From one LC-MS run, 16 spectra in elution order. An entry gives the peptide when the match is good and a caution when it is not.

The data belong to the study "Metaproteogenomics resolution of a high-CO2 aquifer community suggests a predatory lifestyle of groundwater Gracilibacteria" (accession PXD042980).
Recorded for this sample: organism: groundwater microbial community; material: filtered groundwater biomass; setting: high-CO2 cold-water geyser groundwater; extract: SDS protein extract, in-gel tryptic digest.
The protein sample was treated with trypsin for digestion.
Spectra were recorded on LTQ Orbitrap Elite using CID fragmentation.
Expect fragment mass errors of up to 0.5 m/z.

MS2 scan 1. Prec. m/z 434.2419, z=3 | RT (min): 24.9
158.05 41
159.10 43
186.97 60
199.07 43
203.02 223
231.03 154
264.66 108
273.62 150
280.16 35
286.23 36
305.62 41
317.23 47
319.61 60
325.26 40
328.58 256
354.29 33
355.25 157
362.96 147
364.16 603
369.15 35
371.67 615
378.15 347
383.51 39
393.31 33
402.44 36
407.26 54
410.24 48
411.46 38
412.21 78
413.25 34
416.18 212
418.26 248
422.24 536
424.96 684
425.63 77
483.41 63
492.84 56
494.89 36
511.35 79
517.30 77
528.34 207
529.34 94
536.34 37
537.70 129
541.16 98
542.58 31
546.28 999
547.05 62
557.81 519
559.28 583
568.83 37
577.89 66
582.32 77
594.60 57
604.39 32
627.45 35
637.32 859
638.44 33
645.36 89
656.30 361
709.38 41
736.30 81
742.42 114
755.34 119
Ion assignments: {"546.28": "y5", "371.67": "y7^2+", "559.28": "b5", "656.30": "b6", "378.15": "b7^2+", "328.58": "b6^2+", "418.26": "y4", "528.34": "y5-H2O", "273.62": "y5^2+", "755.34": "b7", "742.42": "y7", "541.16": "b5-H2O", "529.34": "y5-H2O isotope", "645.36": "y6", "412.21": "b4-H2O", "492.84": "b9^2+", "317.23": "y3", "199.07": "b2-NH3"}
Top hit: KSVDQ[+0.9840]PVQTGLK (confidence 98%)
Error: +0.3 ppm | Share of listed intensity explained: 43% | Measured neutral mass: 1299.704 Da | Order not fixed by the main ion series: K1-Q5, G10-K12

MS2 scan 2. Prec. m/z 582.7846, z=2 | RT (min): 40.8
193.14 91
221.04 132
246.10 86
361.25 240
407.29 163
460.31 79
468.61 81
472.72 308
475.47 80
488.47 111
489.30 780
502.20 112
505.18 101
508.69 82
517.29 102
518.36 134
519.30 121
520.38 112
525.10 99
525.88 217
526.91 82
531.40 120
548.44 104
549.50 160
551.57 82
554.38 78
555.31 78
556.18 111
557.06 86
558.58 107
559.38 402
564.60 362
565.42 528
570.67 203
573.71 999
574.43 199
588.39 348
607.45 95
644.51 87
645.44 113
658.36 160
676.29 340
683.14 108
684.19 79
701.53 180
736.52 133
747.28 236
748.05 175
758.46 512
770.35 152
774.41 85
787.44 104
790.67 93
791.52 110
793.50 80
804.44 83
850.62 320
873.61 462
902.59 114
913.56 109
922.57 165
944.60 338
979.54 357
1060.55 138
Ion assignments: {"573.71": "parent-H2O^2+", "489.30": "y4", "758.46": "y7", "873.61": "y8", "559.38": "b6-H2O", "588.39": "y5", "676.29": "b7", "944.60": "y9", "472.72": "y9^2+", "701.53": "y6", "407.29": "b4", "658.36": "b7-H2O", "221.04": "b2", "193.14": "a2", "246.10": "y2", "554.38": "y10^2+"}
Top hit: GYAN[+0.9840]GLVNEAR (confidence 99%)
Error: -2.1 ppm | Share of listed intensity explained: 44% | Measured neutral mass: 1163.555 Da | Order not fixed by the main ion series: N8-E9, A10-R11

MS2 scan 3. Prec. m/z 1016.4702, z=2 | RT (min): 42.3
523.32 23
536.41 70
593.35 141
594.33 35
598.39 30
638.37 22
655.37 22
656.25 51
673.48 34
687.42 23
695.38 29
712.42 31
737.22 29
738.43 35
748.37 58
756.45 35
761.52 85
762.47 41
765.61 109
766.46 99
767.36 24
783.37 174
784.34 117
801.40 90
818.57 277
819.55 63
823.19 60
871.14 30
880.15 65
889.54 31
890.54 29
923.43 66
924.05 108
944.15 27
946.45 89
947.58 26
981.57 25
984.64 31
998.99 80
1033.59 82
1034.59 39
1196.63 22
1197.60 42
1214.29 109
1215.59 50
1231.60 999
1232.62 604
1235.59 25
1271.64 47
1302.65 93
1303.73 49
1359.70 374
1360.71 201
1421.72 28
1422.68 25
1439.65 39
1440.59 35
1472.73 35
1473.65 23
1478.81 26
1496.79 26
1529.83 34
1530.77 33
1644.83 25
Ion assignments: {"1231.60": "y13", "1232.62": "y13 isotope", "1359.70": "y15", "818.57": "y8", "1360.71": "y15 isotope", "783.37": "b9-H2O", "593.35": "y5", "765.61": "y17^2+", "1302.65": "y14", "801.40": "b9", "946.45": "y10", "761.52": "y7", "1033.59": "y11", "536.41": "y4", "923.43": "y20^2+", "819.55": "y8 isotope", "656.25": "b7-NH3", "1303.73": "y14 isotope", "1271.64": "b15", "1197.60": "b14-NH3", "762.47": "y7 isotope", "1439.65": "b17", "1034.59": "y11 isotope", "594.33": "y5 isotope", "1440.59": "b17 isotope", "1472.73": "y16", "673.48": "b7", "1529.83": "y17", "1530.77": "y17 isotope", "889.54": "y9", "712.42": "b8-H2O", "1421.72": "b17-H2O", "947.58": "y10 isotope", "1478.81": "b18-H2O", "1496.79": "b18", "1644.83": "y18", "981.57": "b11-H2O", "1473.65": "y16 isotope", "655.37": "b7-H2O", "1196.63": "b14-H2O"}
Top hit: DASNN[+0.9840]GIGAPTSGAGPAGPYTR (confidence 90%)
Error: -1.7 ppm | Share of listed intensity explained: 79% | Measured neutral mass: 2030.926 Da | Order not fixed by the main ion series: D1-A2, S3-N4, P10-T11, P16-A17, P19-R22

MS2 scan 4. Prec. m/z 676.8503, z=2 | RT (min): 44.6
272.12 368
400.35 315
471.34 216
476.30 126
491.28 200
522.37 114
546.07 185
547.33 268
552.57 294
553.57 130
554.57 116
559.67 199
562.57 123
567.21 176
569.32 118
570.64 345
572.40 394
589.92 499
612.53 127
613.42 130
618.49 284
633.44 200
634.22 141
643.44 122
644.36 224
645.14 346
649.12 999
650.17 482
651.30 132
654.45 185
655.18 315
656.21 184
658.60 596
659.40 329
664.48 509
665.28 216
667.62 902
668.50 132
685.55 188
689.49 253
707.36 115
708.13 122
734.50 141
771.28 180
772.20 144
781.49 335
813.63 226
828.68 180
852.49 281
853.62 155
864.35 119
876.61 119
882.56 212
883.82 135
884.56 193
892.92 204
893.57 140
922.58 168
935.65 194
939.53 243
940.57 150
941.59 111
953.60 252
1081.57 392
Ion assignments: {"667.62": "parent-H2O^2+", "272.12": "a3", "618.49": "y7", "852.49": "y9", "547.33": "y6", "689.49": "y8", "939.53": "y10", "853.62": "y9 isotope", "940.57": "y10 isotope", "734.50": "b7", "476.30": "y5", "562.57": "y12^2+", "876.61": "b9"}
Top hit: DIALSYAAANGGTK isolated at M+1 (confidence 60%); EVALSYAAANGGTK isolated at M+1 (confidence 30%); EAAKTAYESARR (confidence 5%)
The evidence is split between these peptides.
Measured neutral mass: 1351.686 Da (M+1 peak)

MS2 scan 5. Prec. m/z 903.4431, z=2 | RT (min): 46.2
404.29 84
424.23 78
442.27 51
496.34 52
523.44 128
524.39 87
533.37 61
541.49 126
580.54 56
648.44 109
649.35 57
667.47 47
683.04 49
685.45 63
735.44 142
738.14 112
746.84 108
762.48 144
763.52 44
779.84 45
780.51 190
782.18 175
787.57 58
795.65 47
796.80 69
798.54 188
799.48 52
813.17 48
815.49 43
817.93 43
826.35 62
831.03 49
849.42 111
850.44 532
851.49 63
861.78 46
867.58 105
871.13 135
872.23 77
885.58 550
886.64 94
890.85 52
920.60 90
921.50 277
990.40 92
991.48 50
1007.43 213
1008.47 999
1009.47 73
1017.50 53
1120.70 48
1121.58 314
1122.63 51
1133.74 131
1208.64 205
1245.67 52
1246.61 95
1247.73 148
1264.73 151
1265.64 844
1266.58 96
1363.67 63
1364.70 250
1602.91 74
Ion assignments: {"1008.47": "y10", "1265.64": "y13", "885.58": "b9", "850.44": "y8", "1121.58": "y11", "921.50": "y9", "1364.70": "y14", "1208.64": "y12", "780.51": "b8-H2O", "798.54": "b8", "1247.73": "y13-H2O", "735.44": "y7", "523.44": "b5-H2O", "541.49": "b5", "738.14": "y15-H2O^2+", "648.44": "y6", "746.84": "y15^2+", "867.58": "b9-H2O", "1266.58": "y13 isotope", "886.64": "b9 isotope", "404.29": "y4", "424.23": "b4-H2O", "1602.91": "b16", "1009.47": "y10 isotope", "851.49": "y8 isotope", "685.45": "b7", "533.37": "y5", "649.35": "y6 isotope", "1245.67": "a13", "799.48": "b8 isotope", "1122.63": "y11 isotope", "442.27": "b4", "683.04": "y14^2+", "667.47": "b7-H2O"}
Top hit: EIAQVGSISAN[+0.9840]SDESIGK (confidence 98%)
Error: +1.4 ppm | Share of listed intensity explained: 72% | Measured neutral mass: 1804.872 Da | Order not fixed by the main ion series: E1-A3, S15-I16, G17-K18

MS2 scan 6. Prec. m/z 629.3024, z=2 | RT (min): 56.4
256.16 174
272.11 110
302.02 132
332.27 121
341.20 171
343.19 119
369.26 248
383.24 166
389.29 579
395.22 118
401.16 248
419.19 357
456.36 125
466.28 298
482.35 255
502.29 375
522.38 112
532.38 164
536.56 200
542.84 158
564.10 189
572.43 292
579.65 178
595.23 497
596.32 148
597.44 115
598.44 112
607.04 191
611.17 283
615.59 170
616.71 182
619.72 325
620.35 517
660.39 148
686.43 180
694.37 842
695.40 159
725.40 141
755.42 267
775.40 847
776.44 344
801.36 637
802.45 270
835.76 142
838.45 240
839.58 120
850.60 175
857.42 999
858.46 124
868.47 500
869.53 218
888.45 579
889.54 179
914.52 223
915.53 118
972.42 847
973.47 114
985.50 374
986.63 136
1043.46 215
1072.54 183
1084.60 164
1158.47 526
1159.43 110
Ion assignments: {"857.42": "y7", "972.42": "y8", "694.37": "y6", "1158.47": "y10", "620.35": "parent-H2O^2+", "595.23": "y5", "466.28": "y4", "401.16": "b4", "1043.46": "y9", "564.10": "b5", "695.40": "y6 isotope", "596.32": "y5 isotope", "858.46": "y7 isotope", "395.22": "y3", "973.47": "y8 isotope", "522.38": "y9^2+", "1159.43": "y10 isotope"}
Top hit: VN[+0.9840]ADYVEAFTK (confidence 99%)
Error: -1.8 ppm | Share of listed intensity explained: 35% | Measured neutral mass: 1256.590 Da | Order not fixed by the main ion series: F9-K11

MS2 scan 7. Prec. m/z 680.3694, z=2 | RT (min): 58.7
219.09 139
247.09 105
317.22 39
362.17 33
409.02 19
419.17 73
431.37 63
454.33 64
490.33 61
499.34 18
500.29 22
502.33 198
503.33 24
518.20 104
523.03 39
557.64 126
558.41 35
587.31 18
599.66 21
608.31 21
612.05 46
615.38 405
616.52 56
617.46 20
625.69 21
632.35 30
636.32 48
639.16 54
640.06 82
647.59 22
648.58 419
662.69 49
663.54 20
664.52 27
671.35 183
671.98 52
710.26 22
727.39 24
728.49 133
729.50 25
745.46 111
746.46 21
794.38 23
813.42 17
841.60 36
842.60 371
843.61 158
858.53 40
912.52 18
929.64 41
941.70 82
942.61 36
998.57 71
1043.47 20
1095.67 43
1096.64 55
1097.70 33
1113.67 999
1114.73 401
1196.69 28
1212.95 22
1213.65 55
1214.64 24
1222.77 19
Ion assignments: {"1113.67": "y11", "615.38": "y6", "1114.73": "y11 isotope", "842.60": "y8", "502.33": "y5", "671.35": "parent-H2O^2+", "843.61": "y8 isotope", "219.09": "a2", "728.49": "y7", "557.64": "y11^2+", "745.46": "b7", "247.09": "b2", "518.20": "b5", "941.70": "y9", "419.17": "b4", "998.57": "y10", "431.37": "y4", "490.33": "a5", "616.52": "y6 isotope", "1213.65": "b12", "1095.67": "y11-H2O", "929.64": "b9", "858.53": "b8", "317.22": "y3", "942.61": "y9 isotope", "362.17": "b3", "632.35": "b6", "1196.69": "b12-NH3", "729.50": "y7 isotope", "503.33": "y5 isotope", "727.39": "b7-H2O", "1214.64": "b12 isotope", "500.29": "b5-H2O", "746.46": "b7 isotope", "1043.47": "b10", "912.52": "b9-NH3"}
Top hit: M[+15.9949]VN[+0.9840]GVNILANAVK (confidence 99%)
Error: +1.1 ppm | Share of listed intensity explained: 77% | Measured neutral mass: 1358.724 Da | Order not fixed by the main ion series: M1-V2, A11-V12

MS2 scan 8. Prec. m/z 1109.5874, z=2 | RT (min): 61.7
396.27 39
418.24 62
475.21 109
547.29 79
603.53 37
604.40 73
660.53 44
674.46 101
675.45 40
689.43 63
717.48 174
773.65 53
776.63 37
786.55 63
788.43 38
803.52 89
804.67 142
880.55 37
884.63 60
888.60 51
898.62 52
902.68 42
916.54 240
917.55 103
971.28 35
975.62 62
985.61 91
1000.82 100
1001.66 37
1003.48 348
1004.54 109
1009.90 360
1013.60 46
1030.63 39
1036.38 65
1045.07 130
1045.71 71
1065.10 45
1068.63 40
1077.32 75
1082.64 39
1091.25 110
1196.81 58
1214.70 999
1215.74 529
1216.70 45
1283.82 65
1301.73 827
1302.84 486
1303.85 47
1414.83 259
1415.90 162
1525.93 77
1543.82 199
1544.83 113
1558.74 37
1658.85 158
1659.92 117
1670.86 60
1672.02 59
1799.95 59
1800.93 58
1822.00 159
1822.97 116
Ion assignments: {"1214.70": "y11", "1301.73": "y12", "1215.74": "y11 isotope", "1302.84": "y12 isotope", "1009.90": "y18^2+", "1003.48": "b9", "1414.83": "y13", "916.54": "b8", "1543.82": "y14", "1415.90": "y13 isotope", "1822.00": "y16", "1658.85": "y15", "1045.07": "y19^2+", "1659.92": "y15 isotope", "1822.97": "y16 isotope", "1544.83": "y14 isotope", "1004.54": "b9 isotope", "917.55": "b8 isotope", "674.46": "b6", "1000.82": "y18-H2O^2+", "985.61": "b9-H2O", "803.52": "b7", "547.29": "y5", "1525.93": "y14-H2O", "1283.82": "y12-H2O", "786.55": "b7-NH3", "418.24": "y4", "975.62": "a9", "884.63": "y8-H2O", "1670.86": "b15", "1672.02": "b15 isotope", "1799.95": "b16", "1800.93": "b16 isotope", "1196.81": "y11-H2O", "773.65": "y7", "898.62": "b8-H2O", "888.60": "a8", "1013.60": "y9-NH3", "660.53": "y6", "675.45": "b6 isotope", "1030.63": "y9", "396.27": "b4", "1082.64": "b10-H2O"}
Top hit: KAPVYDELSPSQELLETGIK isolated at M+1 (confidence 99%)
Share of listed intensity explained: 84% | Measured neutral mass: 2217.160 Da (M+1 peak) | Order not fixed by the main ion series: P3-V4, P10-S11, Q12-E13, T17-K20

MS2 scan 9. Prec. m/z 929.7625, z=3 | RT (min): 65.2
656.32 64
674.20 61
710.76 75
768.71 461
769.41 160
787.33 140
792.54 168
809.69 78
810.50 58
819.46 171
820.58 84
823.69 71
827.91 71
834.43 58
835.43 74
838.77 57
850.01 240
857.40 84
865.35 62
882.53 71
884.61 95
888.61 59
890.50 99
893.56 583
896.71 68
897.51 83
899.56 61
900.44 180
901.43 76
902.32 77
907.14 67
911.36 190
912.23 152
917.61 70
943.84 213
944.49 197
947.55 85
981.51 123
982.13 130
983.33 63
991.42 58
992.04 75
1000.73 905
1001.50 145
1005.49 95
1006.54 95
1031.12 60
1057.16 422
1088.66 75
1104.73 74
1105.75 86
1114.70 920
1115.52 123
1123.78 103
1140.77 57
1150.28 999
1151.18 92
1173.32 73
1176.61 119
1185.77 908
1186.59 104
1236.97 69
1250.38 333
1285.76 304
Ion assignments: {"1150.28": "y20^2+", "1114.70": "y19^2+", "1185.77": "y21^2+", "1000.73": "y17^2+", "893.56": "y15^2+", "1057.16": "y18^2+", "1250.38": "y22^2+", "1285.76": "y23^2+", "850.01": "y14^2+", "943.84": "y16^2+", "911.36": "b17-H2O^2+", "900.44": "b9", "819.46": "y7", "792.54": "y13^2+", "769.41": "b8-H2O", "787.33": "b8", "1176.61": "y10", "947.55": "y8", "820.58": "y7 isotope", "901.43": "b9 isotope", "1088.66": "b11", "710.76": "y12^2+", "656.32": "b7-H2O", "674.20": "b7"}
Top hit: TDAEAADLLTSDYDENDKPFITGER isolated at M+1 (confidence 99%)
Share of listed intensity explained: 66% | Measured neutral mass: 2786.266 Da (M+1 peak) | Order not fixed by the main ion series: T1-D2, D14-E15, N16-D17, P19-R25

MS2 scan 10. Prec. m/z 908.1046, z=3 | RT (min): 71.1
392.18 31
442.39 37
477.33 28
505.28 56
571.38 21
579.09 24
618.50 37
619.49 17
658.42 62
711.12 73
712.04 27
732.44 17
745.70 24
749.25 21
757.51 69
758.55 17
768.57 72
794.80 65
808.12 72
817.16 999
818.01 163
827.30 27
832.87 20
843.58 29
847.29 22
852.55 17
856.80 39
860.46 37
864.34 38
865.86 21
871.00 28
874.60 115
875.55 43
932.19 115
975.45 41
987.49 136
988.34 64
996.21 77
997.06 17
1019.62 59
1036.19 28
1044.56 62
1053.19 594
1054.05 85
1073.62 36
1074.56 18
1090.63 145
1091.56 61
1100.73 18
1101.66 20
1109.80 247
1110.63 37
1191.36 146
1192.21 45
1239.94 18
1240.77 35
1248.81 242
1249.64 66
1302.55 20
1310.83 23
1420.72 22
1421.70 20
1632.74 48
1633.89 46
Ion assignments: {"817.16": "y14^2+", "1053.19": "y18^2+", "1109.80": "y19^2+", "1248.81": "y21^2+", "1191.36": "y20^2+", "1090.63": "b9", "932.19": "y16^2+", "874.60": "y15^2+", "996.21": "y17^2+", "711.12": "y12^2+", "768.57": "y13^2+", "757.51": "y7", "658.42": "y6", "1091.56": "b9 isotope", "1019.62": "y9", "505.28": "b4", "1632.74": "y14", "1633.89": "y14 isotope", "975.45": "b8", "618.50": "b5", "442.39": "y4", "860.46": "b7", "1073.62": "b9-NH3", "477.33": "a4", "1420.72": "y12", "571.38": "y5", "1421.70": "y12 isotope", "1302.55": "b11", "1074.56": "b9-NH3 isotope", "619.49": "b5 isotope", "732.44": "b6", "758.55": "y7 isotope"}
Top hit: LLDYLNQDDPN[+0.9840]TYHYVVSEPLGR (confidence 95%)
Error: -0.1 ppm | Share of listed intensity explained: 72% | Measured neutral mass: 2721.292 Da | Order not fixed by the main ion series: T12-H14, Y15-V16, P20-R23

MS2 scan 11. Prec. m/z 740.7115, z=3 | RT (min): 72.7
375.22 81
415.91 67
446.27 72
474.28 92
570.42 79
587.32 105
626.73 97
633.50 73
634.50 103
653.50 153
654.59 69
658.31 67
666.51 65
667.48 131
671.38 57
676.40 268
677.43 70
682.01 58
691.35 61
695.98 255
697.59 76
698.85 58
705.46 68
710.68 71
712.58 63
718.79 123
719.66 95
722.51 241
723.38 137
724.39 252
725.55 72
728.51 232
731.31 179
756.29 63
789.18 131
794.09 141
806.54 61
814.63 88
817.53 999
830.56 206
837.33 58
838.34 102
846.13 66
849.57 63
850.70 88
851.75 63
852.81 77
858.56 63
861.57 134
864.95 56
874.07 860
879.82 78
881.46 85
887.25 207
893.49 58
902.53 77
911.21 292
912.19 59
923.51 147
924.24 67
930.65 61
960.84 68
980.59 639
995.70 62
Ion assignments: {"817.53": "y15^2+", "874.07": "y16^2+", "980.59": "y18^2+", "695.98": "b13^2+", "887.25": "y8", "830.56": "y7", "923.51": "y17^2+", "794.09": "b15^2+", "667.48": "b12^2+", "789.18": "y14^2+", "587.32": "b5", "634.50": "y5", "474.28": "b4", "375.22": "b3"}
Top hit: IFNVLGEPVDNLGPVETEQK + a sodium ion in place of a proton (+21.982 Da) (site open) (confidence 40%)
Measured neutral mass: 2219.113 Da

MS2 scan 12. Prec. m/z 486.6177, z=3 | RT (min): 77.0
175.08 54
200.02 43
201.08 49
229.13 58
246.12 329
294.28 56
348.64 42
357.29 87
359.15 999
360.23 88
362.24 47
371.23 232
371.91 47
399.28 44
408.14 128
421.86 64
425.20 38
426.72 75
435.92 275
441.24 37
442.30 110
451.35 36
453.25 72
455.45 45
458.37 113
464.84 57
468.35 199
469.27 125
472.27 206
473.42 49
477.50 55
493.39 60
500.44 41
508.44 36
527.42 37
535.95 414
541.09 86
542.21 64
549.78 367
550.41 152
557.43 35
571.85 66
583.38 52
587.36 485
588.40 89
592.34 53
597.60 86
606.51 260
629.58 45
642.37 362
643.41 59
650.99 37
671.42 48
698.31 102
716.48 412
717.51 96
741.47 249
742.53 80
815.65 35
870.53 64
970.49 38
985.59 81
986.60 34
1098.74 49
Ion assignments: {"359.15": "y3", "587.36": "y5", "716.48": "y6", "549.78": "b10^2+", "642.37": "b6", "246.12": "y2", "435.92": "b8^2+", "606.51": "b11^2+", "741.47": "b7", "371.23": "b7^2+", "472.27": "y4", "408.14": "y7^2+", "442.30": "b4", "717.51": "y6 isotope", "588.40": "y5 isotope", "360.23": "y3 isotope", "597.60": "b11-H2O^2+", "541.09": "b10-H2O^2+", "985.59": "b9", "742.53": "b7 isotope", "870.53": "b8", "493.39": "b9^2+", "643.41": "b6 isotope", "229.13": "y2-NH3", "464.84": "y8^2+", "294.28": "y5^2+", "175.08": "y1", "473.42": "y4 isotope", "1098.74": "b10", "362.24": "b7-H2O^2+", "629.58": "y11^2+", "200.02": "b2", "425.20": "b4-NH3", "508.44": "y9^2+", "986.60": "b9 isotope"}
Top hit: AKLESLVEDLIAR isolated at M+1 (confidence 50%); AKLESIVEDLIAR isolated at M+1 (confidence 50%)
The I/L forms fit the peaks equally well.
Measured neutral mass: 1456.831 Da (M+1 peak)

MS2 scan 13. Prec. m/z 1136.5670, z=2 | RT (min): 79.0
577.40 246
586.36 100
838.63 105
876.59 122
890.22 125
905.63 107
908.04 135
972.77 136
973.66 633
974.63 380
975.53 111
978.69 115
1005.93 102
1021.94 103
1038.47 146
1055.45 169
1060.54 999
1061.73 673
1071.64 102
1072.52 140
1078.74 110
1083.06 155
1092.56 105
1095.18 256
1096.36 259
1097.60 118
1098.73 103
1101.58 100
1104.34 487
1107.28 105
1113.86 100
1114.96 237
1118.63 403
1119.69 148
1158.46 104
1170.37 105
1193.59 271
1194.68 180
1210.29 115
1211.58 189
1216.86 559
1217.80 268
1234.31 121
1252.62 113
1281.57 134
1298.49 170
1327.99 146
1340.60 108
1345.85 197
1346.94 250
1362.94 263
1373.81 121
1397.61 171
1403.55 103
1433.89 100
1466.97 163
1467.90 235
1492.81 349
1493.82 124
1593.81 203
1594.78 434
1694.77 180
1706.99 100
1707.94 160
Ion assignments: {"1060.54": "y10", "1061.73": "y10 isotope", "973.66": "y9", "1216.86": "y12", "974.63": "y9 isotope", "1492.81": "y14", "1193.59": "b11-H2O", "1217.80": "y12 isotope", "577.40": "y5", "1593.81": "y15", "1345.85": "y13", "1211.58": "b11", "1194.68": "b11-H2O isotope", "1694.77": "b16", "1298.49": "b12", "1055.45": "b9", "1038.47": "b9-NH3", "1281.57": "b12-NH3", "1493.82": "y14 isotope", "876.59": "y8", "1092.56": "y20^2+", "1706.99": "y16"}
Top hit: SSNEFLTM[+15.9949]EGVSPEAVFLLGK isolated at M+1 (confidence 99%)
Share of listed intensity explained: 49% | Measured neutral mass: 2271.119 Da (M+1 peak) | Order not fixed by the main ion series: S2-F5, G10-V11, E14-V16, F17-K21

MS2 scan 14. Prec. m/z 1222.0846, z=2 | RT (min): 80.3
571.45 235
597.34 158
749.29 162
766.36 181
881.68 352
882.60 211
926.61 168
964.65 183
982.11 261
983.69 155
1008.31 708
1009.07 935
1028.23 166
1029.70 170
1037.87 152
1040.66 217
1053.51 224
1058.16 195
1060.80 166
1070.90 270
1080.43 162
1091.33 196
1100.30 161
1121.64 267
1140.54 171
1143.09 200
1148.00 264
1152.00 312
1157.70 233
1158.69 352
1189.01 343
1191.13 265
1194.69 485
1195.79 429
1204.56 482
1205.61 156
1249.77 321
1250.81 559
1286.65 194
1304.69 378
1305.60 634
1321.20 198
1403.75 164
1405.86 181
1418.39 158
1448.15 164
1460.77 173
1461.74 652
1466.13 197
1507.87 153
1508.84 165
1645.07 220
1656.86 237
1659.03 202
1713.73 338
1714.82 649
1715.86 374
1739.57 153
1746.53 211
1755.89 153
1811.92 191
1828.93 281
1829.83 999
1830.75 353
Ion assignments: {"1008.31": "y18^2+", "1304.69": "y11", "881.68": "y8", "1713.73": "y16", "1828.93": "y17", "1121.64": "b12-NH3", "1656.86": "y15", "1157.70": "y10 or y21^2+", "882.60": "y8 isotope", "1286.65": "y11-H2O", "1811.92": "y17-NH3", "964.65": "b10-H2O", "766.36": "y7", "1460.77": "y13", "1140.54": "y10-NH3", "1403.75": "y12"}
Top hit: AGTVVWN[+0.9840]GPVGVFEFDQFGEGTK isolated at M+1 (confidence 90%)
Share of listed intensity explained: 23% | Measured neutral mass: 2442.155 Da (M+1 peak) | Order not fixed by the main ion series: A1-V5, P9-V10, F13-F15, Q17-K23

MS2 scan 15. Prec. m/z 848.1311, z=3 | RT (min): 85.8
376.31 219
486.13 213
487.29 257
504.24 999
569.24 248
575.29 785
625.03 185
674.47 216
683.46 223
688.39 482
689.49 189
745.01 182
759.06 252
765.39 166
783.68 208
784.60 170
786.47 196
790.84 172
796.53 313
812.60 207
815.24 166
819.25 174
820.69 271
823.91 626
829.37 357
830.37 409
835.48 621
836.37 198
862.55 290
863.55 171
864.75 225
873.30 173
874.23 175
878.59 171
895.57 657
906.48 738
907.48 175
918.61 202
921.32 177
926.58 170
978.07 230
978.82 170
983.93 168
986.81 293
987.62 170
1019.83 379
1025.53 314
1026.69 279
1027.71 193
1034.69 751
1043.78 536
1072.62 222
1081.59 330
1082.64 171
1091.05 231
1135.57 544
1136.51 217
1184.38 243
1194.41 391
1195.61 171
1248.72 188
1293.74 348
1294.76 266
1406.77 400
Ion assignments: {"504.24": "y4", "575.29": "y5", "1034.69": "y9 or y19-H2O^2+", "906.48": "y8", "895.57": "b8", "823.91": "y15^2+", "835.48": "y7", "1135.57": "y10", "1043.78": "y19^2+", "688.39": "y6", "1406.77": "b13", "1019.83": "b19^2+", "1293.74": "b12", "1081.59": "b10", "796.53": "b7", "1294.76": "b12 isotope", "569.24": "b5", "1184.38": "b22^2+", "978.07": "y18-H2O^2+", "683.46": "b6", "376.31": "y3", "1136.51": "y10 isotope", "674.47": "y12^2+", "918.61": "b17-H2O^2+", "836.37": "y7 isotope", "786.47": "y14-H2O^2+", "689.49": "y6 isotope", "1248.72": "y11", "625.03": "y11^2+", "907.48": "y8 isotope", "1082.64": "b10 isotope", "878.59": "b8-NH3", "983.93": "b18^2+"}
Top hit: VDQLINLVGELVITQAM[+15.9949]LAQNSR isolated at M+1 (confidence 99%)
Share of listed intensity explained: 64% | Measured neutral mass: 2541.371 Da (M+1 peak) | Order not fixed by the main ion series: V1-L4, G9-E10, T14-Q15, N21-S22

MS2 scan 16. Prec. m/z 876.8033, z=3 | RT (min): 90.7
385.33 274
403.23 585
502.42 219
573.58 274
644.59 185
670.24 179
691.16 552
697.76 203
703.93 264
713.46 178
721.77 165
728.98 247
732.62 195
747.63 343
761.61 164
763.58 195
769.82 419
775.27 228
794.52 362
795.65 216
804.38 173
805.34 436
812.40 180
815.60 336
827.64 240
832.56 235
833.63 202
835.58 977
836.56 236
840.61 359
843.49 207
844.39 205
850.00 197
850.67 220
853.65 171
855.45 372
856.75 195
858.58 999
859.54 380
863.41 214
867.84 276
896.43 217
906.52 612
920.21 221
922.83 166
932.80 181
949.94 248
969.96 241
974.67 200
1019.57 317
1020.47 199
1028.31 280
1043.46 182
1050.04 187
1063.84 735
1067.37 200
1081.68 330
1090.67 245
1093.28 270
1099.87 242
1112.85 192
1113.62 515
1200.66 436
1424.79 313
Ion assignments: {"835.58": "y7", "1063.84": "b20^2+", "906.52": "y8", "403.23": "y3", "805.34": "b15^2+", "769.82": "b14^2+", "1081.68": "b10", "1019.57": "y9", "1424.79": "b13", "1028.31": "b19^2+", "385.33": "y3-H2O", "1093.28": "y20-H2O^2+", "703.93": "b13-H2O^2+", "1090.67": "y10", "836.56": "y7 isotope", "502.42": "y4", "1020.47": "y9 isotope"}
Top hit: VDPISDIEVILTELALADM[+15.9949]AVVER isolated at M+1 (confidence 90%)
Share of listed intensity explained: 35% | Measured neutral mass: 2627.388 Da (M+1 peak) | Order not fixed by the main ion series: V1-I10, L11-E13, D18-M19, V22-R24